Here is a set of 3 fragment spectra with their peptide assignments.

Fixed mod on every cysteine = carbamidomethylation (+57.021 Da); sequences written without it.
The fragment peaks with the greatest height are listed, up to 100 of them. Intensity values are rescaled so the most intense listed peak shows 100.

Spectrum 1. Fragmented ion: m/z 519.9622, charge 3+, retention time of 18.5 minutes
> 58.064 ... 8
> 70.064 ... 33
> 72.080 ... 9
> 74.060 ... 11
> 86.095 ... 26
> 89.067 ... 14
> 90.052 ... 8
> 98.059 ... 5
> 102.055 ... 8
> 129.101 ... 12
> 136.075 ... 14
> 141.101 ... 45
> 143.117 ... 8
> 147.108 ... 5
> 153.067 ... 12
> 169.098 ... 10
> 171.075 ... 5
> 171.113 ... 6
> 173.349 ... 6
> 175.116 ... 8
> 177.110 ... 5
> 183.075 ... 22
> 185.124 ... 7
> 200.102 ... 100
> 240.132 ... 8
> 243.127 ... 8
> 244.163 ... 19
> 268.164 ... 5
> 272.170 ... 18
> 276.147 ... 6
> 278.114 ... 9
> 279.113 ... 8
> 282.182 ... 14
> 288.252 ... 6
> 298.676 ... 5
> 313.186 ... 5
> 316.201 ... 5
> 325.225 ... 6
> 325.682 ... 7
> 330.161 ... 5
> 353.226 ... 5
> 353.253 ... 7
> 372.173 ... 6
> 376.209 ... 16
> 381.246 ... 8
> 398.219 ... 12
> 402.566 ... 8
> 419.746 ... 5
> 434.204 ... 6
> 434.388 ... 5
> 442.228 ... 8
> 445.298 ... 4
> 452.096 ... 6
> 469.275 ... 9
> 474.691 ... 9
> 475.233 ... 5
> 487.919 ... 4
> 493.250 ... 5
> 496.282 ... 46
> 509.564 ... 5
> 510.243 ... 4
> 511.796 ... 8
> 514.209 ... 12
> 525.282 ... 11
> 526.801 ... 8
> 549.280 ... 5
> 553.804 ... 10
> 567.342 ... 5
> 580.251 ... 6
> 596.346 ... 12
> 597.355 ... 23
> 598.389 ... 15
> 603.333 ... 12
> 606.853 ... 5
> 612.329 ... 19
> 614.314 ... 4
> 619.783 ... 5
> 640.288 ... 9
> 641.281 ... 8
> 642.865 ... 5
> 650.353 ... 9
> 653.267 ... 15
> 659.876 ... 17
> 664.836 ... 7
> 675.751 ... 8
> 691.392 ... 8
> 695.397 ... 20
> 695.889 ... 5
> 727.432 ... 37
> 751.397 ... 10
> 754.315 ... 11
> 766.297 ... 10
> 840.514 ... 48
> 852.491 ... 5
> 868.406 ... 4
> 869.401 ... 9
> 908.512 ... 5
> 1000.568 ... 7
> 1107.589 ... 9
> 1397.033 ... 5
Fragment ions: immonium P = 70.064, immonium V = 72.080, immonium L/I = 86.095, immonium Y = 136.075, y1 = 175.116, y2 = 272.170, y5²⁺ = 325.682, y4-H2O = 469.275, y10²⁺ = 525.282, b6 = 596.346, y5 = 650.353, b10 = 908.512
Top candidate: GPQLLSAAVAYSKPR, 90%
Chemical formula: C70H116N20O20 | Bond coverage: 5 of 14 | Precursor neutral mass: 1556.865 Da | Order not fixed by the main ion series: G1-L5, A7-A10, Y11-K13

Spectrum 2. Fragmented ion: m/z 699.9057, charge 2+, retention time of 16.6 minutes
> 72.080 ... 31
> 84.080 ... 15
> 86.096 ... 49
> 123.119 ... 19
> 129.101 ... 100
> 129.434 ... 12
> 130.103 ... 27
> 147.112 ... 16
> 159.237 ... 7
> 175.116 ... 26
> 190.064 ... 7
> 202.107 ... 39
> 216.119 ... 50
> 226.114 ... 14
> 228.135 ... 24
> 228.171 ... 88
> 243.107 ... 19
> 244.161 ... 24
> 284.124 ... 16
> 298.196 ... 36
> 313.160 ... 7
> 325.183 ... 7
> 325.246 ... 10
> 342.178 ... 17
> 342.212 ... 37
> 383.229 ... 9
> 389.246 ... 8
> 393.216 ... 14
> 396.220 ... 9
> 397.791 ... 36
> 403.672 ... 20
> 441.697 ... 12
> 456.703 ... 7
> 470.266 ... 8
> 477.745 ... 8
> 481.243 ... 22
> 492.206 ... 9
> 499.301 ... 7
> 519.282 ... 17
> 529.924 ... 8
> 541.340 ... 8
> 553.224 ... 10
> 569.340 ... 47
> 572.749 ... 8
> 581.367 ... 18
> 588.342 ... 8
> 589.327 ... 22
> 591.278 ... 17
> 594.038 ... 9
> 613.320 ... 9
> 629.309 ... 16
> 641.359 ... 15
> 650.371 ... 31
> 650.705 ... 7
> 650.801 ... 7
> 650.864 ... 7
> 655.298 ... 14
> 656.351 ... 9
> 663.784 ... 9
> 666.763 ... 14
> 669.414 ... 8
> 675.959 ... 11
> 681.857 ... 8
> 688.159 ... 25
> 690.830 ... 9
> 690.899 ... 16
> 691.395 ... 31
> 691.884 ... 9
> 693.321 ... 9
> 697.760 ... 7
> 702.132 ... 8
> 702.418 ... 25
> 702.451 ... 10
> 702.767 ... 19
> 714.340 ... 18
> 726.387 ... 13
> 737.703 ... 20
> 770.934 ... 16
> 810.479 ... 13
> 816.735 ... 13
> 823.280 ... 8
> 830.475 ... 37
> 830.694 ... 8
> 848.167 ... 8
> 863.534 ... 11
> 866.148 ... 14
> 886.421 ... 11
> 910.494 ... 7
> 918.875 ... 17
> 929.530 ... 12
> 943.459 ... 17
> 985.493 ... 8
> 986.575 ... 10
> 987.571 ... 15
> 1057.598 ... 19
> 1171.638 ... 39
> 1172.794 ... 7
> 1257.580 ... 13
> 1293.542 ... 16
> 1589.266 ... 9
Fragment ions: immonium V = 72.080, immonium K-NH3 = 84.080, immonium L/I = 86.096, y1 = 175.116, internal AGV = 228.135, b2 = 228.171, internal NAG = 243.107, b3-NH3 = 325.183, internal NAGV = 342.178, b3 = 342.212, y3 = 389.246, b4-NH3 = 396.220, b5 = 470.266, a6 = 541.340, b6 = 569.340, y5 = 589.327, y12-H2O²⁺ = 641.359, y12²⁺ = 650.371, p-H2O²⁺ = 690.899, p-NH3²⁺ = 691.395, y6 = 702.418, b8 = 810.479, y7 = 830.475, y8 = 929.530, y9 = 986.575, y10 = 1057.598, y11 = 1171.638
Top candidate: VKNAGVQLAETLR, 99%
Chemical formula: C60H107N19O19 | Bond coverage: 10 of 12 | Precursor neutral mass: 1397.797 Da | Order not fixed by the main ion series: A9-E10, T11-L12

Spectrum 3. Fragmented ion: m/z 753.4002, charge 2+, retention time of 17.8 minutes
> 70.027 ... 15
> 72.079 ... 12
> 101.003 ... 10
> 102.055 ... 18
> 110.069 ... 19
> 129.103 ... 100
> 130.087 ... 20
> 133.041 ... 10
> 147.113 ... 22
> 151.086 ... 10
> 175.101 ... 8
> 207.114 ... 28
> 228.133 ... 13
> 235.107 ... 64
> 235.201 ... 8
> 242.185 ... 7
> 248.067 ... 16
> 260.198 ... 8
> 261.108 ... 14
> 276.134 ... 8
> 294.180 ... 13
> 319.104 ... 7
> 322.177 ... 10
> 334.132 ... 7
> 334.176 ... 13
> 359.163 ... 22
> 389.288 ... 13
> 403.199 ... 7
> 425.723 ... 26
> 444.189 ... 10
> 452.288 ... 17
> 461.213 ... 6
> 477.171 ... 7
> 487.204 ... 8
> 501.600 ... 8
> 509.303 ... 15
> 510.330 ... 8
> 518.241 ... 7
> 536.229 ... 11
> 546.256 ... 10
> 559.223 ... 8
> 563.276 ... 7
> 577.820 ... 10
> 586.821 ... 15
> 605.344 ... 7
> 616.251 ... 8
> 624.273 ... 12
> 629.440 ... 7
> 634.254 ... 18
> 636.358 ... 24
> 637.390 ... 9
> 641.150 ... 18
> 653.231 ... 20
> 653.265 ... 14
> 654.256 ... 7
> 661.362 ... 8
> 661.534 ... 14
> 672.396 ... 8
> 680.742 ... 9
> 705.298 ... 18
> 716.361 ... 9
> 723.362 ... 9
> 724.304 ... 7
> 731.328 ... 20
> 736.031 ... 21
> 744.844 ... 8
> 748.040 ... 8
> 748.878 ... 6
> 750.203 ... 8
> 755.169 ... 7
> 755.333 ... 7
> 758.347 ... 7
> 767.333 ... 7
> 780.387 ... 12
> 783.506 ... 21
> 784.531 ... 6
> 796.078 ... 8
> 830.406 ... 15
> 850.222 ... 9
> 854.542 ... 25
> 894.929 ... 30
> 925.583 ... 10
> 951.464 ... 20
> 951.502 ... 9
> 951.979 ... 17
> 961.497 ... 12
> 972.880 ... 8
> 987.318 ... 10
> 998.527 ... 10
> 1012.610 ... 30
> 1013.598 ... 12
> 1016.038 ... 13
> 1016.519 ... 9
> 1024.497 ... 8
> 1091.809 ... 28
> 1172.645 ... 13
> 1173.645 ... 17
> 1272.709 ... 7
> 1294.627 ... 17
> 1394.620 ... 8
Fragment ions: immonium V = 72.079, y1-H2O = 129.103, y1-NH3 = 130.087, immonium C(cam) = 133.041, y1 = 147.113, a2 = 207.114, b2 = 235.107, internal CSA = 319.104, b3 = 334.176, internal PGGALL = 509.303, y12-H2O²⁺ = 577.820, y12²⁺ = 586.821, y6 = 629.440, b6-H2O = 634.254, y13²⁺ = 636.358, b7-H2O = 705.298, y8 = 783.506, y9 = 854.542, y10 = 925.583, y11 = 1012.610, y12 = 1172.645, y12 isotope = 1173.645
Top candidate: SFVCSAAPGGALLKK, 90%
Chemical formula: C67H112N18O19S | Bond coverage: 8 of 14 | Precursor neutral mass: 1504.786 Da | Order not fixed by the main ion series: S1-F2, P8-G9, G10-K14

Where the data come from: Digestion of the proteins employed trypsin. MS/MS fragmentation: CID.